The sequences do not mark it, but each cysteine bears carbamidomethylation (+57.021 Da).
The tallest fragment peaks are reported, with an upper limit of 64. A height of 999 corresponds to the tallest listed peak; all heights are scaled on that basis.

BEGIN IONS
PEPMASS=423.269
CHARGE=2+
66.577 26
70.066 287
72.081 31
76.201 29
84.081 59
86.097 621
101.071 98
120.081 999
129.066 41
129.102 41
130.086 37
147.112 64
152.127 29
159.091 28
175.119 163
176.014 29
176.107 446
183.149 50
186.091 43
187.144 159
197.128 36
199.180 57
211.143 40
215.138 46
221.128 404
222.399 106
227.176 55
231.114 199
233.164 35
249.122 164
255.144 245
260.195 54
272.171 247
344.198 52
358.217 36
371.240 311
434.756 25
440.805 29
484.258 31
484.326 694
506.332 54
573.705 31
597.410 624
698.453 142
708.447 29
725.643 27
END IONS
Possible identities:
* FTILVPR [0.90]
Elemental formula: C41H68N10O9; Theoretical neutral mass: 844.5171 Da; Explained intensity: 79%; Cleavages seen: 6 of 6; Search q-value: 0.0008; Observed mass: 844.523 Da; Stretches of unproven order: none
Fragment assignments: 70.066 -> Imm-P; 72.081 -> Imm-V; 86.097 -> Imm-L/I; 120.081 -> Imm-F; 175.119 -> y1; 187.144 -> internal TI-CO; 197.128 -> internal VP; 199.180 -> internal IL-CO; 215.138 -> internal TI; 221.128 -> a2; 227.176 -> internal IL; 231.114 -> b2-H2O; 249.122 -> b2; 255.144 -> y2-NH3; 272.171 -> y2; 344.198 -> b3-H2O; 371.240 -> y3; 484.326 -> y4; 597.410 -> y5; 698.453 -> y6

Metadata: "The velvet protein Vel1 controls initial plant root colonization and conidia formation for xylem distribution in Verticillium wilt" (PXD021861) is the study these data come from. This sample is of Verticillium dahliae JR2 origin. The sample: strain: JR2; material: mycelium; medium: potato dextrose medium; time: 72 h growth; extract: GFP-Trap affinity pull-down. Proteins were subjected to digestion with trypsin. The peptides were measured on Q Exactive HF. Fragment m/z values are singly charged equivalents where a charge could be assigned, and as recorded otherwise.